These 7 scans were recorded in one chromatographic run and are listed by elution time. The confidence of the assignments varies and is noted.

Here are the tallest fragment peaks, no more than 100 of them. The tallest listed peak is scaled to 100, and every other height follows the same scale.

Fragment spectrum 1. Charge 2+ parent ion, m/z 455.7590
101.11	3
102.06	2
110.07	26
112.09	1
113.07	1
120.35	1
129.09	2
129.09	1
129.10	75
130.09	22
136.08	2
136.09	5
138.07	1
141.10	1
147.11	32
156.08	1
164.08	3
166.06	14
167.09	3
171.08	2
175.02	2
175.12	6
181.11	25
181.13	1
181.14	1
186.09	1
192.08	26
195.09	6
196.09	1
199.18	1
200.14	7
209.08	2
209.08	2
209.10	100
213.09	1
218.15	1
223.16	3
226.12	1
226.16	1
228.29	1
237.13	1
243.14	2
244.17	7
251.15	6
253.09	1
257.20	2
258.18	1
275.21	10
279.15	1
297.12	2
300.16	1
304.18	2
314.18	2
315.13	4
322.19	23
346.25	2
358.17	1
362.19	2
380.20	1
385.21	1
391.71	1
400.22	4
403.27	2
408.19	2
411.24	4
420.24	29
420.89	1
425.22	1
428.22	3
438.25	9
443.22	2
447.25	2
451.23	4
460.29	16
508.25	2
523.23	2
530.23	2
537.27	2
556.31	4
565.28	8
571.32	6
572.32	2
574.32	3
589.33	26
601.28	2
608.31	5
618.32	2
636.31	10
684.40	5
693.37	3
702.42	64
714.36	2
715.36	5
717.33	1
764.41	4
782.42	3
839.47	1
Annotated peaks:
mz,ion
147.11,y(1) +K
275.21,y(2) +K
346.25,y(3) +A
403.27,y(4) +G
460.29,y(5) +G
589.33,y(6) +E
702.42,y(7) +L
839.47,y(8) +H
420.24,y(8)^2+
209.10,b(2) +AH
322.19,b(3) +L
451.23,b(4) +E
226.12,b(4)^2+
508.25,b(5) +G
565.28,b(6) +G
636.31,b(7) +A
764.41,b(8) +K
129.10,y(1)-H2O
130.09,y(1)-NH3
257.20,y(2)-H2O
258.18,y(2)-NH3
571.32,y(6)-H2O
684.40,y(7)-H2O
411.24,y(8)-H2O^2+
304.18,b(3)-H2O
181.11,a(2)
608.31,a(7)
447.25,parent-NH3^2+
186.09,int GGA
200.14,int AK
223.16,int HL-CO
243.14,int LE
251.15,int HL
314.18,int GGAK
315.13,int EGGA
101.11,imm. K
102.06,imm. E
110.07,imm. H
Best hit: AHLEGGAKK [very high, 99%]
Cleavages seen: 8 of 8

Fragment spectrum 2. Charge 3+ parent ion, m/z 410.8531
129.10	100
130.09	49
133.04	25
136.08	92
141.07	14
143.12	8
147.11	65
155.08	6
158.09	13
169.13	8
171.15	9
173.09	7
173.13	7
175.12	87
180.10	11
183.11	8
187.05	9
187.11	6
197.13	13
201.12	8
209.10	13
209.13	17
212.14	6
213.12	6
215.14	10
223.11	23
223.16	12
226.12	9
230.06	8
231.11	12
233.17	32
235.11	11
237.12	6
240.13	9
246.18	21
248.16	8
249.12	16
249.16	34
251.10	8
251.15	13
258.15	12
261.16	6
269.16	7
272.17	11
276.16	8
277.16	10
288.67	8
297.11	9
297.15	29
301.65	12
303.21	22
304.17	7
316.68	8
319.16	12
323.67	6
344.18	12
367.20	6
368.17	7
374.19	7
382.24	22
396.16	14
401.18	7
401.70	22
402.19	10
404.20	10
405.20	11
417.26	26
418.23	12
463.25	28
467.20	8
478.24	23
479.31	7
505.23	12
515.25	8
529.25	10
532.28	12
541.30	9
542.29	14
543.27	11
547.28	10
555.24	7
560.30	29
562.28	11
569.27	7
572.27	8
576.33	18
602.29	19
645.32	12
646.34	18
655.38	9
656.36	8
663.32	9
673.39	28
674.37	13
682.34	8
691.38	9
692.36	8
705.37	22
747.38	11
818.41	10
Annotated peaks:
mz,ion
175.12,y(1) +R
303.21,y(2) +K
463.25,y(3) +C[Carbamidomethyl]
576.33,y(4) +I
288.67,y(4)^2+
705.37,y(5) +E
478.24,y(7)^2+ +SY
319.16,y(7)^3+
158.09,y(1)-NH3
344.18,y(5)-H2O^2+
133.04,a(1)
136.08,imm. Y
Best hit: C[Carbamidomethyl]NSYEIC[Carbamidomethyl]KR at M+1 [very high, 99%]
Cleavages seen: 6 of 8
From protein: Salivary cysteine-rich peptide (692973, Q2F5L7)

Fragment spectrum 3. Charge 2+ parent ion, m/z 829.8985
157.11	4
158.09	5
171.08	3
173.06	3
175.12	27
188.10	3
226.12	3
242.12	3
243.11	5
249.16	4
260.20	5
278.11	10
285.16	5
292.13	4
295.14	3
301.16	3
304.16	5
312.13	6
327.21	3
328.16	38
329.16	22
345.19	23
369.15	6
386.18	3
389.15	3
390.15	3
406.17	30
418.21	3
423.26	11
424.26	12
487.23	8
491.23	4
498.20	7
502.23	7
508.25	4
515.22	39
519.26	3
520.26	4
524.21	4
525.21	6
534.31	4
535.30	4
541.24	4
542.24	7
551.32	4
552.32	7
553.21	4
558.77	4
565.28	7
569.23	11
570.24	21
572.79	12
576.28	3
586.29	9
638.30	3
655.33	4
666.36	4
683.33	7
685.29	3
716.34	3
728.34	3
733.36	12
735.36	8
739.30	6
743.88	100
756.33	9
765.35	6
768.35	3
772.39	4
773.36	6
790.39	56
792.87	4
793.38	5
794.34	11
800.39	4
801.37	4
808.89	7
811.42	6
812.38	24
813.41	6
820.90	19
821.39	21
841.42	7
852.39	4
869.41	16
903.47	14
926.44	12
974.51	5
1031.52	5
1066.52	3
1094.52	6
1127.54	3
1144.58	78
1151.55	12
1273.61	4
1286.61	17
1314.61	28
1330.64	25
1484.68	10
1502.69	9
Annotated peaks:
mz,ion
175.12,y(1) +R
345.19,y(3) +P[Oxidation]G
508.25,y(4) +Y
565.28,y(5) +G
733.36,y(7) +PA
790.39,y(8) +G
903.47,y(9) +I
974.51,y(10) +A
1031.52,y(11) +G
1144.58,y(12) +P[Oxidation]
572.79,y(12)^2+
1273.61,y(13) +E
1330.64,y(14) +G
743.88,y(15)^2+ +R
173.06,b(2) +GD
329.16,b(3) +R
386.18,b(4) +G
515.22,b(5) +E
685.29,b(7) +P[Oxidation]G
756.33,b(8) +A
869.41,b(9) +I
926.44,b(10) +G
1094.52,b(12) +PA
1151.55,b(13) +G
576.28,b(13)^2+
1314.61,b(14) +Y
1484.68,b(16) +P[Oxidation]G
157.11,y(1)-H2O
158.09,y(1)-NH3
328.16,y(3)-NH3
491.23,y(4)-NH3
716.34,y(7)-NH3
773.36,y(8)-NH3
1127.54,y(12)-NH3
735.36,y(15)-NH3^2+
792.87,y(16)-NH3^2+
312.13,b(3)-NH3
369.15,b(4)-NH3
498.20,b(5)-NH3
739.30,b(8)-NH3
852.39,b(9)-NH3
301.16,a(3)
487.23,a(5)
728.34,a(8)
841.42,a(9)
1286.61,a(14)
820.90,parent-H2O^2+
821.39,parent-NH3^2+
171.08,int P[Oxidation]G
226.12,int GPA
242.12,int P[Oxidation]GA
292.13,int AGY
502.23,int PAGYP[Oxidation]
Best hit: GDRGEP[Oxidation]GAIGPAGYP[Oxidation]GR [moderate, 75%]

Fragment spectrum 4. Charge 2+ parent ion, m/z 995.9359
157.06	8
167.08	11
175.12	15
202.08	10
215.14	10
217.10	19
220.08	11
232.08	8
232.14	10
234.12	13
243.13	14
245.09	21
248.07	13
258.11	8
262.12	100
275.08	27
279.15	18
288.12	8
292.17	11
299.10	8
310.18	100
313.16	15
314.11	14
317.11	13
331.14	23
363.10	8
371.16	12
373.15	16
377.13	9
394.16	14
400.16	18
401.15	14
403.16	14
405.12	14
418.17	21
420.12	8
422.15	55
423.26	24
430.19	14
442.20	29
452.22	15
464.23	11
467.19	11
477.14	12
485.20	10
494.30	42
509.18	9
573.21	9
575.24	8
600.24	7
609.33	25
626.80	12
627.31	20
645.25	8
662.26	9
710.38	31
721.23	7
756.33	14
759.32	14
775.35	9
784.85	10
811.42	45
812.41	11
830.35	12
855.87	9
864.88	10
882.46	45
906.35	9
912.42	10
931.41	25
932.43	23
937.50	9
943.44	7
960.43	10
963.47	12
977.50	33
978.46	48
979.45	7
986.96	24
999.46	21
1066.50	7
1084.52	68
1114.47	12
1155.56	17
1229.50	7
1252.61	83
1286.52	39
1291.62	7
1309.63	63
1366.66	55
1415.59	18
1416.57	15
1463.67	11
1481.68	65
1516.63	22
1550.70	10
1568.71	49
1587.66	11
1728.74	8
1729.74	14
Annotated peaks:
mz,ion
310.18,y(2) +YK
423.26,y(3) +I
494.30,y(4) +A
609.33,y(5) +D
710.38,y(6) +T
811.42,y(7) +T
882.46,y(8) +A
1084.52,y(10) +SD
1155.56,y(11) +A
1252.61,y(12) +P
626.80,y(12)^2+
1309.63,y(13) +G
1366.66,y(14) +G
1481.68,y(15) +N[Deamidated]
1568.71,y(16) +S
784.85,y(16)^2+
1728.74,y(17) +C[Carbamidomethyl]
864.88,y(17)^2+
262.12,b(2) +FN
422.15,b(3) +C[Carbamidomethyl]
509.18,b(4) +S
906.35,b(9)
292.17,y(2)-H2O
1291.62,y(13)-H2O
1463.67,y(15)-H2O
1550.70,y(16)-H2O
855.87,y(17)-H2O^2+
245.09,b(2)-NH3
405.12,b(3)-NH3
721.23,b(7)-NH3
234.12,a(2)
394.16,a(3)
220.08,int C[Carbamidomethyl]S-CO
248.07,int C[Carbamidomethyl]S
275.08,int NC[Carbamidomethyl]
288.12,int DAT
317.11,int SN[Deamidated]GG
363.10,int C[Carbamidomethyl]SN[Deamidated]
371.16,int PASD
420.12,int C[Carbamidomethyl]SN[Deamidated]G
442.20,int PASDA
627.31,y(12)^2+ M+1
1729.74,y(17) M+1
Best hit: FNC[Carbamidomethyl]SN[Deamidated]GGPASDATTDAIYK at M+1 [high, 90%]
Cleavages seen: 15 of 18
From protein: phosphoglucomutase (alpha-D-glucose-1,6-bisphosphate-dependent) (A0A8R2ANZ7)

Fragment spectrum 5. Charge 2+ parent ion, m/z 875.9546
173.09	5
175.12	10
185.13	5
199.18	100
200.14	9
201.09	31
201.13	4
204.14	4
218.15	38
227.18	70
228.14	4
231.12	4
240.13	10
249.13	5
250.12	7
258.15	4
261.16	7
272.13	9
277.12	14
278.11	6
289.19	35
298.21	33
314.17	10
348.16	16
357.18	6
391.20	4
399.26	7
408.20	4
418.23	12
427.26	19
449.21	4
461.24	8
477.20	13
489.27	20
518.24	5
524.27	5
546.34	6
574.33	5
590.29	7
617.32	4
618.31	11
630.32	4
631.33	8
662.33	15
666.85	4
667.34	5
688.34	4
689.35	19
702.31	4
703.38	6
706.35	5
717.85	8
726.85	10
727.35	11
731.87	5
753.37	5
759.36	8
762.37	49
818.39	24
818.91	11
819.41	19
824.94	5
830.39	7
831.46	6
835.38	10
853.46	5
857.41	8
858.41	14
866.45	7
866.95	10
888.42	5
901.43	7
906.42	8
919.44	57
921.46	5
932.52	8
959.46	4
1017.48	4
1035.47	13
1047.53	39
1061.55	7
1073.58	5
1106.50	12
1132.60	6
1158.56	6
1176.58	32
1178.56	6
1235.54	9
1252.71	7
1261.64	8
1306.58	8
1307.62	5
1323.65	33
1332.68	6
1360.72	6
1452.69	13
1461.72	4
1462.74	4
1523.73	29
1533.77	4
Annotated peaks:
mz,ion
218.15,y(2) +AK
289.19,y(3) +A
418.23,y(4) +E
489.27,y(5) +A
618.31,y(6) +E
689.35,y(7) +A
818.39,y(8) +E
919.44,y(9) +T
1047.53,y(10) +K
524.27,y(10)^2+
1176.58,y(11) +E
1323.65,y(12) +F
662.33,y(12)^2+
1452.69,y(13) +E
726.85,y(13)^2+
1523.73,y(14) +A
762.37,y(14)^2+
818.91,y(15)^2+ +I
227.18,b(2) +LI
298.21,b(3) +A
427.26,b(4) +E
574.33,b(5) +F
703.38,b(6) +E
831.46,b(7) +K
932.52,b(8) +T
1061.55,b(9) +E
1132.60,b(10) +A
1261.64,b(11) +E
1332.68,b(12) +A
666.85,b(12)^2+
1461.72,b(13) +E
200.14,y(2)-H2O
201.13,y(2)-NH3
901.43,y(9)-H2O
1158.56,y(11)-H2O
717.85,y(13)-H2O^2+
753.37,y(14)-H2O^2+
199.18,a(2)
399.26,a(4)
866.45,parent-H2O^2+
866.95,parent-NH3^2+
173.09,int AE-CO
185.13,int IA
201.09,int AE
240.13,int EK-H2O
249.13,int EF-CO
258.15,int EK
272.13,int AEA
277.12,int EF
314.17,int IAE
348.16,int AEF
461.24,int IAEF
477.20,int AEFE
667.34,b(12)^2+ M+1
727.35,y(13)^2+ M+1
819.41,y(15)^2+ M+1
1462.74,b(13) M+1
Best hit: LIAEFEKTEAEAEAAK at M+1 [very high, 99%]
Cleavages seen: 14 of 15
From protein: Proteasome subunit alpha type (A0A8R2M533)

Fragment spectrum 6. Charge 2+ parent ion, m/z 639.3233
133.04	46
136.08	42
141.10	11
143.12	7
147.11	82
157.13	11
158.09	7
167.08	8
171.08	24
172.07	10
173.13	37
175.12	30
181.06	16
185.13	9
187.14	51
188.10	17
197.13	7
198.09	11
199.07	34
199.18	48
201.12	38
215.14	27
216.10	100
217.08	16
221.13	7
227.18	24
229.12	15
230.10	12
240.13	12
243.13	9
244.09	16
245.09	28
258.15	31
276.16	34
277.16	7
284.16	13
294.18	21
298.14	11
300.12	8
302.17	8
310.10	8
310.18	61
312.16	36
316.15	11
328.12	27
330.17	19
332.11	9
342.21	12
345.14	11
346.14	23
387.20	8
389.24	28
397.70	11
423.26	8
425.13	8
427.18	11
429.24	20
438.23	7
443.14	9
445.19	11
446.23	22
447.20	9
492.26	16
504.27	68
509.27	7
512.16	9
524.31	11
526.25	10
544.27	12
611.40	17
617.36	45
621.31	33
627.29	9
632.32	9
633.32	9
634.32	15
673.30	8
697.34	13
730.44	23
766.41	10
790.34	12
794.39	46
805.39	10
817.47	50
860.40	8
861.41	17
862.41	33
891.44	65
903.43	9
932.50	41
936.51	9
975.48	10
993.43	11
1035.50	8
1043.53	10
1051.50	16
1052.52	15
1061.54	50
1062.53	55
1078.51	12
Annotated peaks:
mz,ion
147.11,y(1) +K
276.16,y(2) +E
389.24,y(3) +I
504.27,y(4) +D
617.36,y(5) +I
730.44,y(6) +L
817.47,y(7) +S
932.50,y(8) +D
1061.54,y(9) +E
216.10,b(2) +TN
345.14,b(3) +E
258.15,y(2)-H2O
1043.53,y(9)-H2O
198.09,b(2)-H2O
199.07,b(2)-NH3
328.12,b(3)-NH3
443.14,b(4)-NH3
188.10,a(2)
298.14,int DSL-H2O
316.15,int DSL
332.11,int EDS
429.24,int DSLI
445.19,int EDSL
Best hit: TNEDSLIDIEK at M+1 [high, 90%]
Cleavages seen: 9 of 10
From protein: Choline/carnitine acyltransferase domain-containing protein (A0A8R2ASD8)

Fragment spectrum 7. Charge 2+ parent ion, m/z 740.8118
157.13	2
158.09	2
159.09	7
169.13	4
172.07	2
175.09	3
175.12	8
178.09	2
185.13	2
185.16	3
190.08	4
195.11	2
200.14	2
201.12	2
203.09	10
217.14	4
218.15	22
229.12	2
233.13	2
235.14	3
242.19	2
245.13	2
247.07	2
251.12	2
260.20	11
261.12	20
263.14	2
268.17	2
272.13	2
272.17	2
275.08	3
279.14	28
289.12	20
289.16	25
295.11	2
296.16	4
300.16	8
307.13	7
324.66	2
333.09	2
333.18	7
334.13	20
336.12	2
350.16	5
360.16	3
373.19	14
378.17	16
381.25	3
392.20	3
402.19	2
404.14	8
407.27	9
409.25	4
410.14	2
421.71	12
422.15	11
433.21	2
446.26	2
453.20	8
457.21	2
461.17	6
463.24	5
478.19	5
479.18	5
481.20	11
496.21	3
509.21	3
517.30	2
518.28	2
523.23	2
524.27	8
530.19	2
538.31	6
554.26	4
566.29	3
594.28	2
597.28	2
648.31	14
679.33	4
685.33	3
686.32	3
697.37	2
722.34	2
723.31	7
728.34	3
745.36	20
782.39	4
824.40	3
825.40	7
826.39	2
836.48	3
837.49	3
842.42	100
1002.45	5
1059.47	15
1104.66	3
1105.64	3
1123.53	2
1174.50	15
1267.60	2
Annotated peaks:
mz,ion
175.12,y(1) +R
289.16,y(2) +N
648.31,y(5) +PFD
745.36,y(6) +P
373.19,y(6)^2+
842.42,y(7) +P
421.71,y(7)^2+
1002.45,y(8) +C[Carbamidomethyl]
1059.47,y(9) +G
1174.50,y(10) +D
307.13,b(2) +[Acetyl]-TY
422.15,b(3) +D
479.18,b(4) +G
158.09,y(1)-NH3
272.13,y(2)-NH3
728.34,y(6)-NH3
824.40,y(7)-H2O
825.40,y(7)-NH3
289.12,b(2)-H2O
404.14,b(3)-H2O
461.17,b(4)-H2O
279.14,a(2)
195.11,int PP
245.13,int PF
333.09,int DGC[Carbamidomethyl]
336.12,int YDG
360.16,int PFD
457.21,int PPFD
554.26,int PPPFD
Best hit: [Acetyl]-TYDGC[Carbamidomethyl]PPPFDNR [high, 85%]
Cleavages seen: 8 of 11
From protein: Large ribosomal subunit protein uL13 (RpL13A, Q5UAS5)

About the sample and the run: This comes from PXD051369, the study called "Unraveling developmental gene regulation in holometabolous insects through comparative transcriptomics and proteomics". In terms of species, the sample is from Bombyx mori. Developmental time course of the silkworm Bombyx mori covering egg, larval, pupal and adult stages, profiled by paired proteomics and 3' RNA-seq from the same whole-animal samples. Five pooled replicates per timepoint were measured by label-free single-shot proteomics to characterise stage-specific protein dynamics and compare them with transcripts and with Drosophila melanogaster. Recorded for this sample: material: whole animal; time: pupa, day 3 post-pupation; stage: pupa. Proteolytic enzyme: trypsin. Spectra were acquired by HCD fragmentation; the instrument was Orbitrap Exploris 480.